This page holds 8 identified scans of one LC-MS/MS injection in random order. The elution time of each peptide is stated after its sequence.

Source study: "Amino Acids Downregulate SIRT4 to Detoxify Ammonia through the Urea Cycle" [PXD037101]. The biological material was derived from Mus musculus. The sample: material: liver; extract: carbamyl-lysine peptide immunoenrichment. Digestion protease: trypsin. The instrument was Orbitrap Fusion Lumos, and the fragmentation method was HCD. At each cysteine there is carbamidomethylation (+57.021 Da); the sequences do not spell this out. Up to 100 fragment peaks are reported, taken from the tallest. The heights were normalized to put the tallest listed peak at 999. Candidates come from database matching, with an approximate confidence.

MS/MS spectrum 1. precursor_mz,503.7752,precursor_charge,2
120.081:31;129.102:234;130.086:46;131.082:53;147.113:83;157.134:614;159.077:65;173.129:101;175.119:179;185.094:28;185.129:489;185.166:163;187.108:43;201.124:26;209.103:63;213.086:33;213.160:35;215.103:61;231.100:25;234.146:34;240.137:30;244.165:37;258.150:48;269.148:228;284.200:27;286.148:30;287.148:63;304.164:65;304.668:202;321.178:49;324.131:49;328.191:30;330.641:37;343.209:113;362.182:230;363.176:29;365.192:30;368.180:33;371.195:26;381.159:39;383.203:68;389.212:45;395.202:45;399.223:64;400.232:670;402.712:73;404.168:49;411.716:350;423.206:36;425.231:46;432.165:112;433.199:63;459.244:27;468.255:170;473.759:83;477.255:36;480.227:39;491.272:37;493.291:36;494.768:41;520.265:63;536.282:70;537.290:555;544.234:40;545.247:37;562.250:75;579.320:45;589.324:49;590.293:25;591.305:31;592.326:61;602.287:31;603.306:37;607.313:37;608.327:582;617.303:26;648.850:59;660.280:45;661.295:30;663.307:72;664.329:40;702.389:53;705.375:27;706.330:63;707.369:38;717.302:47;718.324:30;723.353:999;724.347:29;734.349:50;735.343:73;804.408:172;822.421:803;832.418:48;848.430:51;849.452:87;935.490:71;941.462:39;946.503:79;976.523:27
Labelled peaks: 175.119 y1, 343.209 y3, 400.232 y4, 537.290 y5, 269.148 y5^2+, 608.327 y6, 304.668 y6^2+, 723.353 y7, 362.182 y7^2+, 822.421 y8, 411.716 y8^2+, 935.490 y9, 468.255 y9^2+, 185.129 b2, 284.200 b3, 399.223 b4, 607.313 b6, 304.164 b6^2+, 832.418 b9, 383.203 y4-NH3, 520.265 y5-NH3, 591.305 y6-NH3, 706.330 y7-NH3, 804.408 y8-H2O, 402.712 y8-H2O^2+, 459.244 y9-H2O^2+, 157.134 a2, 494.768 parent-H2O^2+, 185.166 int(LV-CO), 187.108 int(VD-CO), 209.103 int(AH), 213.160 int(LV), 215.103 int(VD), 324.131 int(DAH), 363.176 int(AHGP)
Likeliest peptide: ALVDAHGPAR - 99%
RT: 19.6 min

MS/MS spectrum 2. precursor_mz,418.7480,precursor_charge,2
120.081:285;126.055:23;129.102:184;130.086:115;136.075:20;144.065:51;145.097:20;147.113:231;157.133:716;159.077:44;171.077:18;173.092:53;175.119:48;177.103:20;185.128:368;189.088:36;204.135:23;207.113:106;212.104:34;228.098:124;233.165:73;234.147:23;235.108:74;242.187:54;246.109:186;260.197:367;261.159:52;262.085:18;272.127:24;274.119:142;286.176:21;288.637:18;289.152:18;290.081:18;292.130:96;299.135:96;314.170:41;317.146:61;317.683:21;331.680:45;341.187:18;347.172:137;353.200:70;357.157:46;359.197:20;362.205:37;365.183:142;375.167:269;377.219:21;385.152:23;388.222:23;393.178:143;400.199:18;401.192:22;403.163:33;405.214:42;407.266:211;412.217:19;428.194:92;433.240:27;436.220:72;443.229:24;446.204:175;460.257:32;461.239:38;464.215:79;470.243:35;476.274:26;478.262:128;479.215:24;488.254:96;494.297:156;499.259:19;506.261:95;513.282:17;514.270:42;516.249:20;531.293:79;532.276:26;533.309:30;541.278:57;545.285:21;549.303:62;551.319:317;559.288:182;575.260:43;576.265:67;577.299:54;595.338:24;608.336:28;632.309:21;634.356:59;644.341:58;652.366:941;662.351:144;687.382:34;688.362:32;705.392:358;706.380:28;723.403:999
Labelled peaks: 147.113 y1, 260.197 y2, 407.266 y3, 494.297 y4, 551.319 y5, 652.366 y6, 723.403 y7, 362.205 y7^2+, 185.128 b2, 286.176 b3, 577.299 b6, 129.102 y1-H2O, 130.086 y1-NH3, 242.187 y2-H2O, 533.309 y5-H2O, 634.356 y6-H2O, 317.683 y6-H2O^2+, 705.392 y7-H2O, 706.380 y7-NH3, 353.200 y7-H2O^2+, 412.217 b5-H2O, 559.288 b6-H2O, 157.133 a2, 549.303 a6, 145.097 int(AT-CO), 159.077 int(TG), 173.092 int(AT), 207.113 int(SF-CO), 228.098 int(TGS-H2O), 233.165 int(FL-CO), 235.108 int(SF), 246.109 int(TGS), 261.159 int(FL), 274.119 int(GSF-H2O), 292.130 int(GSF), 317.146 int(ATGS), 393.178 int(TGSF), 405.214 int(GSFL), 120.081 Imm-F
Likeliest peptide: IATGSFLK - 99%
RT: 30.7 min

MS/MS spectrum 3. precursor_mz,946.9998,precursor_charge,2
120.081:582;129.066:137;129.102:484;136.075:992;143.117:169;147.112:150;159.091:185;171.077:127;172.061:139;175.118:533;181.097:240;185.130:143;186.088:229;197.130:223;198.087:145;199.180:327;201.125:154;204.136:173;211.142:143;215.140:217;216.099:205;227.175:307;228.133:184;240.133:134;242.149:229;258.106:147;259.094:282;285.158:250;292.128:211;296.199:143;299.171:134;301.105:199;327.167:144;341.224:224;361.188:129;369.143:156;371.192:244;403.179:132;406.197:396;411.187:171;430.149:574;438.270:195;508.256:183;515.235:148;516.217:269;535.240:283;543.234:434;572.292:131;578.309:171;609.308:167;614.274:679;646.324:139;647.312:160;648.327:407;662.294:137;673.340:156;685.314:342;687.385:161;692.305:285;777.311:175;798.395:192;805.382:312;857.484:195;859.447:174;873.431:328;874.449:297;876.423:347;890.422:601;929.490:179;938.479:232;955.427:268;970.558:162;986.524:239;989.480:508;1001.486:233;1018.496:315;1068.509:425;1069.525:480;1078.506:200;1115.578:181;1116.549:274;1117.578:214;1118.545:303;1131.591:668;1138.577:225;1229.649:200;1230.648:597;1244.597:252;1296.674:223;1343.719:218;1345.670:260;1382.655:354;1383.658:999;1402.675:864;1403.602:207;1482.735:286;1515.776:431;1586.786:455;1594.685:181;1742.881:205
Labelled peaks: 175.118 y1, 361.188 y3, 508.256 y4, 609.308 y5, 955.427 y8, 1068.509 y9, 648.327 y11^2+, 1382.655 y12, 227.175 b2, 341.224 b3, 1515.776 b14-NH3, 199.180 a2, 938.479 parent-NH3^2+, 120.081 Imm-F
Likeliest peptide: LINAVSNIICSVTFGER - 99%
RT: 55.4 min

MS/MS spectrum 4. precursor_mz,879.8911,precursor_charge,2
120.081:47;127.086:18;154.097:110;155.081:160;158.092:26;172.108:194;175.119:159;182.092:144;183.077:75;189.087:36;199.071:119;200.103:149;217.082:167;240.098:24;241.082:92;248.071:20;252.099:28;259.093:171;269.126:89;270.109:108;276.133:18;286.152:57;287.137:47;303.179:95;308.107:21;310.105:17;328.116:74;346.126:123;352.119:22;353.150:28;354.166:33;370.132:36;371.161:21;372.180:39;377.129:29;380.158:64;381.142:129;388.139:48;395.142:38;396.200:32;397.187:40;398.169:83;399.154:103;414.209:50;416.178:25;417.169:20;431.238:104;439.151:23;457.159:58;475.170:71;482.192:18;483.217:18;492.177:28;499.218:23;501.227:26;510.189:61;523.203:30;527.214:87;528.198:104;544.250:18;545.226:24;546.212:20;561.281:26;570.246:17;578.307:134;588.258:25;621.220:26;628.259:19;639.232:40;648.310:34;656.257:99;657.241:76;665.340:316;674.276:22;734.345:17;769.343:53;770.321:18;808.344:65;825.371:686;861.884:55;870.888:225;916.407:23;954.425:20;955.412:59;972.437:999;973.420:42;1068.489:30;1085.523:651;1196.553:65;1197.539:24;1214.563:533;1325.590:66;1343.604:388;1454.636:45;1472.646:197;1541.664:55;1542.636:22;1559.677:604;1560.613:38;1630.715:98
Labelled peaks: 175.119 y1, 303.179 y2, 431.238 y3, 578.307 y4, 665.340 y5, 825.371 y6, 972.437 y7, 1085.523 y8, 1214.563 y9, 1343.604 y10, 1472.646 y11, 1559.677 y12, 1630.715 y13, 200.103 b2, 287.137 b3, 416.178 b4, 545.226 b5, 674.276 b6, 158.092 y1-NH3, 286.152 y2-NH3, 414.209 y3-NH3, 561.281 y4-NH3, 648.310 y5-NH3, 808.344 y6-NH3, 954.425 y7-H2O, 955.412 y7-NH3, 1068.489 y8-NH3, 1196.553 y9-H2O, 1197.539 y9-NH3, 1325.590 y10-H2O, 1454.636 y11-H2O, 1541.664 y12-H2O, 1542.636 y12-NH3, 182.092 b2-H2O, 183.077 b2-NH3, 269.126 b3-H2O, 270.109 b3-NH3, 398.169 b4-H2O, 399.154 b4-NH3, 527.214 b5-H2O, 528.198 b5-NH3, 656.257 b6-H2O, 657.241 b6-NH3, 769.343 b7-H2O, 770.321 b7-NH3, 916.407 b8-H2O, 172.108 a2, 870.888 parent-H2O^2+, 189.087 int(SE-CO), 199.071 int(SE-H2O), 217.082 int(SE), 241.082 int(EE-H2O), 248.071 int(CS), 259.093 int(EE), 276.133 int(FQ), 308.107 int(FC), 328.116 int(SEE-H2O), 346.126 int(SEE), 354.166 int(EEL-H2O), 372.180 int(EEL), 377.129 int(FCS-H2O), 388.139 int(EEE), 395.142 int(FCS), 475.170 int(SEEE), 120.081 Imm-F
Likeliest peptide: QASEEELFCSFQQR - 99%
RT: 41.1 min

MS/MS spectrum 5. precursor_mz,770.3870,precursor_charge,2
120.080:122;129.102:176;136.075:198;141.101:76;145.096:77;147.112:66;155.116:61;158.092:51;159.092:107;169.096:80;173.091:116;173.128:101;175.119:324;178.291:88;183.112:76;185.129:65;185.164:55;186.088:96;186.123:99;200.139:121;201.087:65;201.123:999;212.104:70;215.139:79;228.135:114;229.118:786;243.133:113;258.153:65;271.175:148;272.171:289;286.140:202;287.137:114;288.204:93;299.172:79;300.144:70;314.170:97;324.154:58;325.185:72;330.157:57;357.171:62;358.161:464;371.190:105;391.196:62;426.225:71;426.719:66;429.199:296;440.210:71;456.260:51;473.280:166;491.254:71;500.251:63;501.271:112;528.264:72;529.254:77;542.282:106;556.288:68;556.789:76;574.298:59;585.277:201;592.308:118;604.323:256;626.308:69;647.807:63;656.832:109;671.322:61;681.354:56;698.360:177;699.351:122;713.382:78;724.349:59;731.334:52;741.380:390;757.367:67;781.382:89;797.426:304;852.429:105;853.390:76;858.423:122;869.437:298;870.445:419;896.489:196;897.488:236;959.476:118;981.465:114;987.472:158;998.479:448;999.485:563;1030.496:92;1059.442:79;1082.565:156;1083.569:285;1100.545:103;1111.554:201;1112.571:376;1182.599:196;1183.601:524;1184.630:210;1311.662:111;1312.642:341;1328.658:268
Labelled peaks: 175.119 y1, 288.204 y2, 473.280 y4, 604.323 y5, 741.380 y6, 371.190 y6^2+, 869.437 y7, 998.479 y8, 1111.554 y9, 556.288 y9^2+, 1182.599 y10, 1311.662 y11, 229.118 b2, 358.161 b3, 429.199 b4, 542.282 b5, 671.322 b6, 158.092 y1-NH3, 271.175 y2-NH3, 456.260 y4-NH3, 724.349 y6-NH3, 981.465 y8-NH3, 647.807 y11-NH3^2+, 781.382 b7-H2O, 201.123 a2, 299.172 int(NAL), 314.170 int(LEA), 556.789 y9^2+ isotope, 999.485 y8 isotope
Likeliest peptide: DLEALEQHMNALR - 99%
RT: 42.6 min

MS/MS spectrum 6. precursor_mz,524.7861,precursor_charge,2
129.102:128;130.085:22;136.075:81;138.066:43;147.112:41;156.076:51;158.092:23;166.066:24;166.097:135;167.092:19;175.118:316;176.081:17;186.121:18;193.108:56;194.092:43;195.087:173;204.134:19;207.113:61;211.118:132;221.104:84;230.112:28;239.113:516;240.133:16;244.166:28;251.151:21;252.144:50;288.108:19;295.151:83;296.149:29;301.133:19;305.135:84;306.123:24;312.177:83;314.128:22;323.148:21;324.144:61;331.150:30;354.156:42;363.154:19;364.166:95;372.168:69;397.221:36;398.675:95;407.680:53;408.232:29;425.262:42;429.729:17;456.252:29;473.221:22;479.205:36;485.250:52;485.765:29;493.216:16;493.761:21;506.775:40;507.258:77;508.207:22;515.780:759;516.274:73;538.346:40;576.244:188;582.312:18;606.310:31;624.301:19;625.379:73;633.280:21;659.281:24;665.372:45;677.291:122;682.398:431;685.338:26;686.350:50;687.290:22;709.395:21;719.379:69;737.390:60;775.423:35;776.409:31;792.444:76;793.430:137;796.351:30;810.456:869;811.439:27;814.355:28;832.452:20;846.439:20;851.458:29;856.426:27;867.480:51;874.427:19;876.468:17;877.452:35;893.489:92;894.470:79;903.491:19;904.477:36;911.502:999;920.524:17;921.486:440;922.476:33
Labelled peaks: 175.118 y1, 312.177 y2, 425.262 y3, 538.346 y4, 625.379 y5, 682.398 y6, 810.456 y7, 911.502 y8, 456.252 y8^2+, 239.113 b2, 624.301 b6, 737.390 b7, 158.092 y1-NH3, 295.151 y2-NH3, 408.232 y3-NH3, 665.372 y6-NH3, 792.444 y7-H2O, 793.430 y7-NH3, 397.221 y7-NH3^2+, 893.489 y8-H2O, 894.470 y8-NH3, 221.104 b2-H2O, 493.216 b5-H2O, 719.379 b7-H2O, 211.118 a2, 709.395 a7, 515.780 parent-H2O^2+, 516.274 parent-NH3^2+, 230.112 int(TQ), 251.151 int(LH)
Likeliest peptide: HTQGSLLHR - 99%
RT: 14.3 min

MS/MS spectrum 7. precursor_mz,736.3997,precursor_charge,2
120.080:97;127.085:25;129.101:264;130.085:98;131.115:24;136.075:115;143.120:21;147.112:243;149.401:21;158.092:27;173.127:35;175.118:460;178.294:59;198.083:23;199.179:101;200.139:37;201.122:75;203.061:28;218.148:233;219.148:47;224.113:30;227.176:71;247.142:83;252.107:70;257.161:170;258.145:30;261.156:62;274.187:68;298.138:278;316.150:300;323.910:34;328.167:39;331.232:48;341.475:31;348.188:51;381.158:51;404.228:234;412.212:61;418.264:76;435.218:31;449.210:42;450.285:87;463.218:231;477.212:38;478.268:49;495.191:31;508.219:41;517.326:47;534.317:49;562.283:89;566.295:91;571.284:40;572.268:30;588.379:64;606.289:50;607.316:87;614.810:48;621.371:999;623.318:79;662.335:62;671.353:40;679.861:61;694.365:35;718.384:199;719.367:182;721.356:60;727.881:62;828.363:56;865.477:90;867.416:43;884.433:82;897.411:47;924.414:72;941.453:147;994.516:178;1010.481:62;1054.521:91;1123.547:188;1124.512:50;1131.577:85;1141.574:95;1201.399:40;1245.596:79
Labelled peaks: 147.112 y1, 218.148 y2, 331.232 y3, 418.264 y4, 588.379 y6, 865.477 y8, 994.516 y9, 1131.577 y10, 566.295 y10^2+, 623.318 y11^2+, 679.861 y12^2+, 227.176 b2, 478.268 b4, 607.316 b5, 721.356 b6, 884.433 b7, 941.453 b8, 1054.521 b9, 1141.574 b10, 571.284 b10^2+, 129.101 y1-H2O, 130.085 y1-NH3, 200.139 y2-H2O, 201.122 y2-NH3, 614.810 y11-NH3^2+, 671.353 y12-NH3^2+, 867.416 b7-NH3, 924.414 b8-NH3, 1123.547 b10-H2O, 562.283 b10-H2O^2+, 199.179 a2, 450.285 a4, 727.881 parent-NH3^2+, 258.145 int(GLS), 495.191 int(NHEN), 136.075 Imm-Y
Likeliest peptide: ILNHENYGLSIAK - 99%
RT: 31.1 min

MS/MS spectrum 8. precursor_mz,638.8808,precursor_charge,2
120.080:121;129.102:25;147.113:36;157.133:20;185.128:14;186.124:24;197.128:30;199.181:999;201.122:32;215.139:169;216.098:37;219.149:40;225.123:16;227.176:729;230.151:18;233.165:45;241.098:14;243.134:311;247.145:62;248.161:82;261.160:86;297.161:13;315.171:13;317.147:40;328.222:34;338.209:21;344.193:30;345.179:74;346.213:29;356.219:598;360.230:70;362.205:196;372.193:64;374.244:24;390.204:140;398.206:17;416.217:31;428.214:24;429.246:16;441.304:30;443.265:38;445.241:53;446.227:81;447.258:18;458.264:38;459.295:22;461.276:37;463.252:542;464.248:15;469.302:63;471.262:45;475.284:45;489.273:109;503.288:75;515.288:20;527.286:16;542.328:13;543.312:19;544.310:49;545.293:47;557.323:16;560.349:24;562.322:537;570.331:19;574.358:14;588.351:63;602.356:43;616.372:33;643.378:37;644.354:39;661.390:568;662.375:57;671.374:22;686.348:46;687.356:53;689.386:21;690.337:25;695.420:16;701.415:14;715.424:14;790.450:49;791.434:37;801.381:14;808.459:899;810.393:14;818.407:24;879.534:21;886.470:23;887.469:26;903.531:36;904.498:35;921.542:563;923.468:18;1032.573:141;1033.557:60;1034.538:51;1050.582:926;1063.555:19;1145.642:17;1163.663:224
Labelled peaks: 147.113 y1, 248.161 y2, 362.205 y3, 463.252 y4, 562.322 y5, 661.390 y6, 808.459 y7, 921.542 y8, 461.276 y8^2+, 1050.582 y9, 1163.663 y10, 227.176 b2, 356.219 b3, 469.302 b4, 616.372 b5, 129.102 y1-H2O, 230.151 y2-H2O, 344.193 y3-H2O, 345.179 y3-NH3, 445.241 y4-H2O, 446.227 y4-NH3, 544.310 y5-H2O, 545.293 y5-NH3, 643.378 y6-H2O, 790.450 y7-H2O, 791.434 y7-NH3, 903.531 y8-H2O, 1032.573 y9-H2O, 1033.557 y9-NH3, 338.209 b3-H2O, 199.181 a2, 328.222 a3, 201.122 int(VT), 215.139 int(LE-CO), 216.098 int(TN), 219.149 int(FV-CO), 225.123 int(LE-H2O), 233.165 int(LF-CO), 243.134 int(LE), 247.145 int(FV), 261.160 int(LF), 317.147 int(TNT), 346.213 int(FVV), 360.230 int(LFV), 372.193 int(ELF-H2O), 390.204 int(ELF), 416.217 int(VTNT), 447.258 int(FVVT), 459.295 int(LFVV), 489.273 int(ELFV), 503.288 int(LELF), 120.080 Imm-F
Likeliest peptide: ILELFVVTNTK - 99%
RT: 49.1 min